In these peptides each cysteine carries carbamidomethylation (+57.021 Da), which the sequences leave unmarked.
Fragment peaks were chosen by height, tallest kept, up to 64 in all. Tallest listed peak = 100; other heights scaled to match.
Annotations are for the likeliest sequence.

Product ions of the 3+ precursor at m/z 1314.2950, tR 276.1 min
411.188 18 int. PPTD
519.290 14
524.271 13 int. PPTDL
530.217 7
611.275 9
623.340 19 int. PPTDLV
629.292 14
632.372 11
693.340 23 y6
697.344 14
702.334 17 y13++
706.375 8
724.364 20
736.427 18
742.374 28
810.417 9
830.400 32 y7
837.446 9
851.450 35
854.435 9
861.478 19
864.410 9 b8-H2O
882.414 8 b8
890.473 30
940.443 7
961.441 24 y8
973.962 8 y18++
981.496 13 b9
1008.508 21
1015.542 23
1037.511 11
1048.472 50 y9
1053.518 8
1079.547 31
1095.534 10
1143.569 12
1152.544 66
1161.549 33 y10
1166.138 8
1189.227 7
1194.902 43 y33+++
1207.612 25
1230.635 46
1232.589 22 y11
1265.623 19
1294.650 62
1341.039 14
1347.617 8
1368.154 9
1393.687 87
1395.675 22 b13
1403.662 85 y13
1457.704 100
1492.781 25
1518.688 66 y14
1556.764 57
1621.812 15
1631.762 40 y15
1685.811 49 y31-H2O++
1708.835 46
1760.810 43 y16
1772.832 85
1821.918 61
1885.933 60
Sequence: EQTPPTDLVLDGEDLELESVELDGNALSMHSTETQK
Posterior probability: 0.90
Mass error: +5.4 ppm | Bonds covered: 15 of 35 | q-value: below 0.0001 | Residues the ladder does not order: E1-T3, P4-L8, L10-E13, D14-E18, S19-V20, G24-N25, S31-K36

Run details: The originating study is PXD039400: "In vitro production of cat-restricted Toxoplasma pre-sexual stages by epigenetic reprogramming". Species listed for the study: Homo sapiens and Toxoplasma gondii RH. Conditions of this sample: strain: RH AP2XII-1 mAID / AP2XI-2 mAID; material: infected human foreskin fibroblast cells; genotype: AP2XII-1 and AP2XI-2 conditional double knockdown (auxin-inducible degron); treatment: indole-3-acetic acid (AP2 depletion); time: 48 h; medium: DMEM with 10% fetal bovine serum. Digestion of the proteins employed trypsin. The experiment used Q Exactive HF as its mass spectrometer.